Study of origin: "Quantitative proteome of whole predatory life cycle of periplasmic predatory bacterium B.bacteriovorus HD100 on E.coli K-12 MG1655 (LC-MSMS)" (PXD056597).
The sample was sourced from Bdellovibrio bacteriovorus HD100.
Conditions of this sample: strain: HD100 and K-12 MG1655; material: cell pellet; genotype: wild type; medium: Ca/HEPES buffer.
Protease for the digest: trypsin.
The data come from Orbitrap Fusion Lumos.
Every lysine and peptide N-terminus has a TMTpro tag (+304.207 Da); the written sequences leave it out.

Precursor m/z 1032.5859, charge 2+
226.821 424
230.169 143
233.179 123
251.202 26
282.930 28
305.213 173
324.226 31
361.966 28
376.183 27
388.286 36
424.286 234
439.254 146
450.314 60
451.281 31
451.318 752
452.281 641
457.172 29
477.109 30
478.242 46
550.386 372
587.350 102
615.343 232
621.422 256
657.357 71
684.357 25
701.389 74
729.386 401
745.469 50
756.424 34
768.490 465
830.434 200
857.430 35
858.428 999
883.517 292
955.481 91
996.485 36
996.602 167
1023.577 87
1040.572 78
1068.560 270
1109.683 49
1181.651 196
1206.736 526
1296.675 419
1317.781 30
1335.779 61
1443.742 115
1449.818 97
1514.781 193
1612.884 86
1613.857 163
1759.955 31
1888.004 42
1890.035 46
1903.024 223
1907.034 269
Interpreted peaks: {"451.32": "y_1", "550.39": "y_2", "621.42": "y_3", "768.49": "y_4", "883.52": "y_5", "996.60": "y_6", "1109.68": "y_7", "1206.74": "y_8", "1335.78": "y_9", "1449.82": "y_10", "1612.88": "y_11", "452.28": "b_1", "615.34": "b_2", "729.39": "b_3", "858.43": "b_4", "955.48": "b_5", "1068.56": "b_6", "1181.65": "b_7", "1296.68": "b_8", "1443.74": "b_9", "1514.78": "b_10", "1613.86": "b_11", "424.29": "a_1", "587.35": "a_2", "701.39": "a_3", "830.43": "a_4", "1040.57": "a_6", "1023.58": "p-H2O 2+", "324.23": "internal PLL", "376.18": "internal LDF", "439.25": "internal PLLD", "657.36": "internal PLLDFA", "305.21": "intact tag"}
Best candidate: FYNEPLLDFAVK
Reliability: almost certain
Other candidates: n/a
Modifications: only the fixed ones; Chemical formula: C87[13C]14H152N16[15N]4O25; Calculated monoisotopic mass: 2063.1589 Da; Precursor error: -0.8 ppm; Share of listed intensity explained: 82%; Bond coverage: 11 of 11; From protein: L-glutamate gamma-semialdehyde dehydrogenase (putA, Q6MNK1); Neutral mass: 2063.157 Da; Residues the ladder does not order: none